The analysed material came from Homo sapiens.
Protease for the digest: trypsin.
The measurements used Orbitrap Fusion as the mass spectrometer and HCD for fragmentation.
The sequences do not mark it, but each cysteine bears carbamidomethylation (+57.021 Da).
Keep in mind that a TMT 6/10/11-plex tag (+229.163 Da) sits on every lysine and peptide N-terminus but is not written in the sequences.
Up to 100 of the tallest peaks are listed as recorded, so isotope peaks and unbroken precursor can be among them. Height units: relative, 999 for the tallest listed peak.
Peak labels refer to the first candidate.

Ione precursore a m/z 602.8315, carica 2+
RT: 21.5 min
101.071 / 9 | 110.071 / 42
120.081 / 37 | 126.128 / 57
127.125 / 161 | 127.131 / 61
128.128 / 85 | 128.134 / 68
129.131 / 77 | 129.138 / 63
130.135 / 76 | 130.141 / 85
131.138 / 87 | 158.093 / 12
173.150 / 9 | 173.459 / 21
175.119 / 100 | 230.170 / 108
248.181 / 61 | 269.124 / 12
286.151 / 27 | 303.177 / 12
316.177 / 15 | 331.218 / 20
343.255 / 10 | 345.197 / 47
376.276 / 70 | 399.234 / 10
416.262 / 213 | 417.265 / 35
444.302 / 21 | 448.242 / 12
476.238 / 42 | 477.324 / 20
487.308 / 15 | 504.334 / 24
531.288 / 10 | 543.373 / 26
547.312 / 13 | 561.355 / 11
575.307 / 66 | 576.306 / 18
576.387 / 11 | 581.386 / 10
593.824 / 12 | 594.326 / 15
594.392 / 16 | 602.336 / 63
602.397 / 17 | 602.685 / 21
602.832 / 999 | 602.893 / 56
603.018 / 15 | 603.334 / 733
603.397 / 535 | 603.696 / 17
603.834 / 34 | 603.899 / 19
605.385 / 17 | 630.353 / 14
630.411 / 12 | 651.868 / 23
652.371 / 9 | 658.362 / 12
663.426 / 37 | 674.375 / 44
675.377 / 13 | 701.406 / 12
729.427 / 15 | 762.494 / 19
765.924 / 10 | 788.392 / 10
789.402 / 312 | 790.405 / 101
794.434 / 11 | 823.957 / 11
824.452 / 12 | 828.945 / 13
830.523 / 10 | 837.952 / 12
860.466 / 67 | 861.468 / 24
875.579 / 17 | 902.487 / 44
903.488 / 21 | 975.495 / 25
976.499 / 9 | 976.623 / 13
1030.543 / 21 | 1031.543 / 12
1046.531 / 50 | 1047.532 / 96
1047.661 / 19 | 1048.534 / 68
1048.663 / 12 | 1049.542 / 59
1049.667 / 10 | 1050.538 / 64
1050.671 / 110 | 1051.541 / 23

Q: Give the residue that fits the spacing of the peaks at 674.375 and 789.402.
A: Difference 115.027, in line with aspartate (D) (residue mass 115.027).

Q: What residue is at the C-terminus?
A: Arginine, i.e. R.

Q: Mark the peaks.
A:
175.119: y1
303.177: y2
416.262: y3
531.288: y4
630.353: y5
729.427: y6
860.466: y7
345.197: b1
476.238: b2
575.307: b3
674.375: b4
789.402: b5
902.487: b6
1030.543: b7
158.093: y1-NH3
286.151: y2-NH3
399.234: y3-NH3
448.242: a2
547.312: a3
593.824: parent-H2O++
602.832: parent++
101.071: imm. Q
230.170: intact tag
126.128: tag reporter
127.125: tag reporter
127.131: tag reporter
128.128: tag reporter
128.134: tag reporter
129.131: tag reporter
129.138: tag reporter
130.135: tag reporter
130.141: tag reporter
131.138: tag reporter
417.265: y3 13C
576.306: b3 13C
594.326: parent-H2O++ 13C
603.334: parent++ 13C
603.834: parent++ 13C2
675.377: b4 13C
790.405: b5 13C
861.468: y7 13C
903.488: b6 13C
1031.543: b7 13C

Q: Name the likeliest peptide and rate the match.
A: DMVVDIQR
Estimated confidence: 99%
Competing matches: none

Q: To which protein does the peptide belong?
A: Nuclear migration protein nudC (NUDC, Q9Y266), residues 197 to 204.

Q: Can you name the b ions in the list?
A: b1, b2, b3, b4, b5, b6 and b7.

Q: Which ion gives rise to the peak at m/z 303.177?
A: The signal at m/z 303.177 corresponds to y2, namely the last 2 residues (QR), charge 1+.

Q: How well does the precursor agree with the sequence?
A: The m/z calculates to 602.8315, so the error is 0.0 ppm.